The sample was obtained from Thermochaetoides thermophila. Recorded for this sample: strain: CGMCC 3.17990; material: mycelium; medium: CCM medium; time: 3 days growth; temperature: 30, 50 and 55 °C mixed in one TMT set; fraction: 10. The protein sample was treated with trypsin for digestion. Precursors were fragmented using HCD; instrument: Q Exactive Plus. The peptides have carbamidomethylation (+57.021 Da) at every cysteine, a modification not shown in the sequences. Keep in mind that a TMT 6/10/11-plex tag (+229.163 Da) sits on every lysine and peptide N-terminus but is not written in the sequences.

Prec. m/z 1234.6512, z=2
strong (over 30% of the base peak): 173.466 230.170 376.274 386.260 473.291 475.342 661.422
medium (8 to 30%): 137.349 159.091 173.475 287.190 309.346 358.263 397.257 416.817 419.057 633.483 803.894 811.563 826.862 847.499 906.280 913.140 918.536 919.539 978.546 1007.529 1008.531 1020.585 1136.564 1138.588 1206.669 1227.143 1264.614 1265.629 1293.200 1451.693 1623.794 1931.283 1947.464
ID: GVSPMTGFEQWTAWWVK
Match confidence: 90%
PTMs: only the fixed ones
Precursor error: +4.6 ppm
Taxon: Chaetomium thermophilum
Stretches of unproven order: P4-T12
What each peak is: 376.274 is y1; 230.170 is intact tag; 473.291 is b3; 661.422 is y3; 475.342 is y2; 386.260 is b2; 358.263 is a2; 287.190 is b1; 847.499 is y4; 159.091 is imm. W; 918.536 is y5